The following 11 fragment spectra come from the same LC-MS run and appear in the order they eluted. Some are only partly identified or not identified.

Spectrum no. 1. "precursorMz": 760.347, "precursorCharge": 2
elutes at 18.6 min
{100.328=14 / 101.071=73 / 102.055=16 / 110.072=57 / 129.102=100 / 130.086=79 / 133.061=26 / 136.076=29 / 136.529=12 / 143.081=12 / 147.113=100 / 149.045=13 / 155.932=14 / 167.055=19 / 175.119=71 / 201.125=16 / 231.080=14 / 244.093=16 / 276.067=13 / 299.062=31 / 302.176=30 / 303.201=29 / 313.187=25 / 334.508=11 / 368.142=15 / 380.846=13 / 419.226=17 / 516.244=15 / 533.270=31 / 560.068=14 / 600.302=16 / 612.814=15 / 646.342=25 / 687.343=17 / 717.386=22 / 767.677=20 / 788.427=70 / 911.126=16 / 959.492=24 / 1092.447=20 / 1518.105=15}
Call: DC(+57.02)QDNVAALNQGSK
Confidence: 0.98
Other possibilities: none in contention
Labelled peaks:
101.071 → Imm-Q
129.102 → y1-H2O
130.086 → y1-NH3
147.113 → y1
276.067 → b2
419.226 → y4
516.244 → y5-NH3
533.270 → y5
646.342 → y6
717.386 → y7
788.427 → y8

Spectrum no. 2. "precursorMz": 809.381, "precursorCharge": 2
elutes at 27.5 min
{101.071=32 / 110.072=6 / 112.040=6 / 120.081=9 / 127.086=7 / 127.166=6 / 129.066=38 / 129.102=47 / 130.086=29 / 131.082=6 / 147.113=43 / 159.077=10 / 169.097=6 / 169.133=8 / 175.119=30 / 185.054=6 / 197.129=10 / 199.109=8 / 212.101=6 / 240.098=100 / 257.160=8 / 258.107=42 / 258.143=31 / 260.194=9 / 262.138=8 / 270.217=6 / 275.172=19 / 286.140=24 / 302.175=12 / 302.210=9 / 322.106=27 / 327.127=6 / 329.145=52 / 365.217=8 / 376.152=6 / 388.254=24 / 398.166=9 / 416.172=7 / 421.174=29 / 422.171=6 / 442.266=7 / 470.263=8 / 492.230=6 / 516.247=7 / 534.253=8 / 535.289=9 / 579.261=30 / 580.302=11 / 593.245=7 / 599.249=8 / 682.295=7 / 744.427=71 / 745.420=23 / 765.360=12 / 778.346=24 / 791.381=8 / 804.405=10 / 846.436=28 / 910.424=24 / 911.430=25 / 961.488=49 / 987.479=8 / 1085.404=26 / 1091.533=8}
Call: DGLQNEPVSVSTEDK
Confidence: 0.90
Other possibilities: none in contention
Labelled peaks:
101.071 → Imm-Q
129.102 → y1-H2O
130.086 → y1-NH3
147.113 → y1
258.143 → a3
262.138 → y2
286.140 → b3
470.263 → PVSVS internal
492.230 → y4
579.261 → y5
765.360 → y7
961.488 → y9

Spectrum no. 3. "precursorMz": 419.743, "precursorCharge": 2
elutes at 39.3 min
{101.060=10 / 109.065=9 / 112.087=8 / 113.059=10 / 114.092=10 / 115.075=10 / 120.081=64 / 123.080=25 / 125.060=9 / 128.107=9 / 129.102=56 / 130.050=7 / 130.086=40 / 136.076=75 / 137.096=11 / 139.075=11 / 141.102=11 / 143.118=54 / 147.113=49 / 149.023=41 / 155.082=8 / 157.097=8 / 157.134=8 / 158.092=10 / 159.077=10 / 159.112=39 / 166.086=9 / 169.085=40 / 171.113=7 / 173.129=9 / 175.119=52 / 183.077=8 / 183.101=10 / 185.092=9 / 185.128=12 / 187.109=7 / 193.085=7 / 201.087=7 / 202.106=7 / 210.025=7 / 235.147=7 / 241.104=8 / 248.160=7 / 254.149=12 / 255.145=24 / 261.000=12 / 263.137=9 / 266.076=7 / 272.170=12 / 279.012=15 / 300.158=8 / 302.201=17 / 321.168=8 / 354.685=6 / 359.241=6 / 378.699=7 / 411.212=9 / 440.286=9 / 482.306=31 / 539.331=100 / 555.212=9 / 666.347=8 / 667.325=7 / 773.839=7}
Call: (+42.01)-ASVGPLPR
Confidence: 0.75
Other possibilities: something else - 0.25
Labelled peaks:
112.087 → Imm-R-NH3
158.092 → y1-NH3
175.119 → y1
183.077 → b2-H2O
201.087 → b2
254.149 → VGP internal
255.145 → y2-NH3
272.170 → y2
300.158 → b3
482.306 → y4
539.331 → y5

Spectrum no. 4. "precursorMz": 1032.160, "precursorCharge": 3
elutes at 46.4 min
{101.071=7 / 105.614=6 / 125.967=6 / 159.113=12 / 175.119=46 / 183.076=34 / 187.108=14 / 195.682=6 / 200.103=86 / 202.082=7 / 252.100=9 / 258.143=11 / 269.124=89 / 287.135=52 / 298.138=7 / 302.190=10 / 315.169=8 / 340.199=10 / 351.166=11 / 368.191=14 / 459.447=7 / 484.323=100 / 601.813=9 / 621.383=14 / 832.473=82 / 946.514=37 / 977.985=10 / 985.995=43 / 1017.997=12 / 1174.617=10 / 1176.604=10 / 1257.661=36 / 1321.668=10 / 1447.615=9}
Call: no peptide assigned

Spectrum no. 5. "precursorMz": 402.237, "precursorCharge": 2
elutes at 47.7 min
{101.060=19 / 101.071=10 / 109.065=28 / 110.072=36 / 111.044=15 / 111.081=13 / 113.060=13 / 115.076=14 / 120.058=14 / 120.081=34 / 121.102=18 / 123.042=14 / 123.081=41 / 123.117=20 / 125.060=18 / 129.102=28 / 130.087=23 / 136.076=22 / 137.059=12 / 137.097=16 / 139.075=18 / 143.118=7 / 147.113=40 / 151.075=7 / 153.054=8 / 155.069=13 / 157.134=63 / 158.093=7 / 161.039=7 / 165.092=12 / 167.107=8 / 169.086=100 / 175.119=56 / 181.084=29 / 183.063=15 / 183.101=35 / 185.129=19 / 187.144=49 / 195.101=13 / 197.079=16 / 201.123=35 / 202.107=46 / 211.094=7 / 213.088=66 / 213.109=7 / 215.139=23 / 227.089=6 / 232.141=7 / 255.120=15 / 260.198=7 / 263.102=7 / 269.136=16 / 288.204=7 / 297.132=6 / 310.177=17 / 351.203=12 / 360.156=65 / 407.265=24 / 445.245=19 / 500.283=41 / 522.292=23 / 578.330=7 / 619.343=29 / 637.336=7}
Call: LAPDFLK
Confidence: 0.80
Other possibilities: something else - 0.20
Labelled peaks:
120.081 → Imm-F
129.102 → y1-H2O
130.087 → y1-NH3
147.113 → y1
157.134 → a2
185.129 → b2
260.198 → y2
310.177 → y5++
407.265 → y3
522.292 → y4
619.343 → y5

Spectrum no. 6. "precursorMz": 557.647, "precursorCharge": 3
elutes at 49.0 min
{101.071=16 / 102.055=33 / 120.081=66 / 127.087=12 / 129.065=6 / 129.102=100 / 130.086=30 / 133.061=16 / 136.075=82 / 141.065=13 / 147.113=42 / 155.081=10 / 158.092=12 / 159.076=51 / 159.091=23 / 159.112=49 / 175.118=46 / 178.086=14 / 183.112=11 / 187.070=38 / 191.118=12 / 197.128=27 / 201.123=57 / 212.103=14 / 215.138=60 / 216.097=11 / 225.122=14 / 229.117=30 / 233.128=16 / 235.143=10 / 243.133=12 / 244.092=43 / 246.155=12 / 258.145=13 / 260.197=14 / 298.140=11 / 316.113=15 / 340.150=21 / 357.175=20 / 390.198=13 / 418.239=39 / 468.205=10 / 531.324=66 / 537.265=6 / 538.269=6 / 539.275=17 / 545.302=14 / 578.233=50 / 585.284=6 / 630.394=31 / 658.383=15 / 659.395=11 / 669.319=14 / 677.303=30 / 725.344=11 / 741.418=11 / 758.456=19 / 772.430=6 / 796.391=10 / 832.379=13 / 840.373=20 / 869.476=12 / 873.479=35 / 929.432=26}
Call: VEEGLKQEVNTLALK
Confidence: 0.35
Other possibilities: something else - 0.65
Labelled peaks:
101.071 → Imm-Q
102.055 → Imm-E
129.102 → y1-H2O
130.086 → y1-NH3
147.113 → y1
201.123 → a2
229.117 → b2
260.197 → y2
340.150 → b3-H2O

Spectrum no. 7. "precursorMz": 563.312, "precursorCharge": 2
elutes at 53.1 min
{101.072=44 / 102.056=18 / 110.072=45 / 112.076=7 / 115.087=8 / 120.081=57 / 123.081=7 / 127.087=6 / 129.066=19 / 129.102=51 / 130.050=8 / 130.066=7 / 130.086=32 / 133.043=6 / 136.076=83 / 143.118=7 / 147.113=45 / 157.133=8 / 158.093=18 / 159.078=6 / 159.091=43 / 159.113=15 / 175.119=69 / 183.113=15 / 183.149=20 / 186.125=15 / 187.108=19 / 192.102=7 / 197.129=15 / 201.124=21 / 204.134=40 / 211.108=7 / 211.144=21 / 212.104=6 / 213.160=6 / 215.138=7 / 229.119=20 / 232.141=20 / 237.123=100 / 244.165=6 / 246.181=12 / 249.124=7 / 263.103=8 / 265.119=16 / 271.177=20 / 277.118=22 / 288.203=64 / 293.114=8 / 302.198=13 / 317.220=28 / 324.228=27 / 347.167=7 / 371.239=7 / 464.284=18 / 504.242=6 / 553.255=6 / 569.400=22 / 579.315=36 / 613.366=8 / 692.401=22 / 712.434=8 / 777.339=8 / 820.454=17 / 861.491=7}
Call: TYYEPILVK
Confidence: 0.60
Other possibilities: something else - 0.40
Labelled peaks:
102.056 → Imm-E
129.102 → y1-H2O
130.086 → y1-NH3
136.076 → Imm-Y
147.113 → y1
237.123 → a2
246.181 → y2
265.119 → b2
324.228 → PIL internal
569.400 → y5
861.491 → y7

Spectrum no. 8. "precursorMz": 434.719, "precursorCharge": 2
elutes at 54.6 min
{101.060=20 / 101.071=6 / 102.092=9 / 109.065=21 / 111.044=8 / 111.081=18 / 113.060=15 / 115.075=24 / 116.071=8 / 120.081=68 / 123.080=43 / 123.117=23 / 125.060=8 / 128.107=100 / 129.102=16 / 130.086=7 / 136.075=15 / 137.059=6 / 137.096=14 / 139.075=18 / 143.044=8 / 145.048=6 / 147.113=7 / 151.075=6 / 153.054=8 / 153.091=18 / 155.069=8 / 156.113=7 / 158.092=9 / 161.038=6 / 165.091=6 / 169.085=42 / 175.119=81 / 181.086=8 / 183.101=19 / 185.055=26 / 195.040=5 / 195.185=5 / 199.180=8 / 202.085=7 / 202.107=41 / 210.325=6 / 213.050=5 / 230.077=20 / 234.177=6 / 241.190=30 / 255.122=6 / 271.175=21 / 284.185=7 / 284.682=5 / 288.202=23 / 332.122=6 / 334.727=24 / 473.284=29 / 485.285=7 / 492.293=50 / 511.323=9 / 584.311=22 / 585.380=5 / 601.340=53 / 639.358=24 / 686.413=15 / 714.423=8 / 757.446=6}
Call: DNFGFIR
Confidence: 0.60
Other possibilities: something else - 0.40
Labelled peaks:
120.081 → Imm-F
158.092 → y1-NH3
175.119 → y1
202.085 → a2
213.050 → b2-NH3
230.077 → b2
271.175 → y2-NH3
288.202 → y2
492.293 → y4
639.358 → y5

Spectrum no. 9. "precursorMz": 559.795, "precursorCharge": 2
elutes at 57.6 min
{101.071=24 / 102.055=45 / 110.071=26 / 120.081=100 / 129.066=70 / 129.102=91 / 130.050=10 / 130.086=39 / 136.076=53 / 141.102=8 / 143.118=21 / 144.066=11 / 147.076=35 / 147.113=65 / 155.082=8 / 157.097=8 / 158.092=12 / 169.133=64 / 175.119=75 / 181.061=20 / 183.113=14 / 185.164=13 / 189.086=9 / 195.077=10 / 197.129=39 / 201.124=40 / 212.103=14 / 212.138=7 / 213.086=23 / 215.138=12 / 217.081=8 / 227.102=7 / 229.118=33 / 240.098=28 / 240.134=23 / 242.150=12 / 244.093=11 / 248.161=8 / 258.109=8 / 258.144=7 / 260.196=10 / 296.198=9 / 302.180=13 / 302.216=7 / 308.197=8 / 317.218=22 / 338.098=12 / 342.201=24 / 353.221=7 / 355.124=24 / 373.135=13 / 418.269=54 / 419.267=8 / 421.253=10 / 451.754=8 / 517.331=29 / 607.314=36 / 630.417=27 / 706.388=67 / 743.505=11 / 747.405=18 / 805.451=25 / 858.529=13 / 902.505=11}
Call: DTPVVGEVFR
Confidence: 0.90
Other possibilities: none in contention
Labelled peaks:
102.055 → Imm-E
120.081 → Imm-F
158.092 → y1-NH3
175.119 → y1
189.086 → a2
217.081 → b2
421.253 → y3
451.754 → y8++
607.314 → y5
706.388 → y6
805.451 → y7
902.505 → y8

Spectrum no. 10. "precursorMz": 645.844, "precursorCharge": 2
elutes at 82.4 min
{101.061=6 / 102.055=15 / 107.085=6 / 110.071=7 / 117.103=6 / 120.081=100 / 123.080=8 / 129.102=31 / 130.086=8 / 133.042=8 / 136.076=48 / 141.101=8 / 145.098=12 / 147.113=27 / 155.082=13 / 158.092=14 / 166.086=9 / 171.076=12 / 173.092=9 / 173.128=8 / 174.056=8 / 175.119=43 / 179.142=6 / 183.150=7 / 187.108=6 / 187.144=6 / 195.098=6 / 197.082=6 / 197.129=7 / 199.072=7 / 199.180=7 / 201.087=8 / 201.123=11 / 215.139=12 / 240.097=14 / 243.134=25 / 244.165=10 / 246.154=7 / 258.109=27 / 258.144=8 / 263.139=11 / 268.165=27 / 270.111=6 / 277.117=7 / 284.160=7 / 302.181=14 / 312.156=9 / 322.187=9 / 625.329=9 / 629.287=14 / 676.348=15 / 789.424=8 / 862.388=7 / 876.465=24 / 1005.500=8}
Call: ATLESIAESLEK
Confidence: 0.98
Other possibilities: none in contention
Labelled peaks:
102.055 → Imm-E
129.102 → y1-H2O
130.086 → y1-NH3
145.098 → a2
147.113 → y1
155.082 → b2-H2O
173.092 → b2
258.144 → y2-H2O
268.165 → b3-H2O
676.348 → y6
789.424 → y7
876.465 → y8
1005.500 → y9

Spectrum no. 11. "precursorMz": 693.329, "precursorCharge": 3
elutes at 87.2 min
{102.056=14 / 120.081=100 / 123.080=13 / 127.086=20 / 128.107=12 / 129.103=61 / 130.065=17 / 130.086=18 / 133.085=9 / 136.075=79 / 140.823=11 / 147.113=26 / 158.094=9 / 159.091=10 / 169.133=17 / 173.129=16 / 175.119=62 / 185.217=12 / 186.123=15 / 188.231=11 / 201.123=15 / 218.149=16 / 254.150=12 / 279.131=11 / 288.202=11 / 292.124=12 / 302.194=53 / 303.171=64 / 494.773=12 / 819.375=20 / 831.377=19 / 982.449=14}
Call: not identified

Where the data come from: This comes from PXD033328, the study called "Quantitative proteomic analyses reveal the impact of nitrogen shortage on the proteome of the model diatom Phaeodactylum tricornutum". Organism of origin: Phaeodactylum tricornutum. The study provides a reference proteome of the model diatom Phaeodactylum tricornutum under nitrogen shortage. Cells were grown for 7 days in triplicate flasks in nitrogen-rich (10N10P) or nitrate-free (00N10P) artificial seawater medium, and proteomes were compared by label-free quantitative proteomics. Sample details: strain: Pt1 CCMP2561; material: cells; time: 7 days. The peptides come from proteins digested with trypsin. Setup: Q Exactive HF, HCD.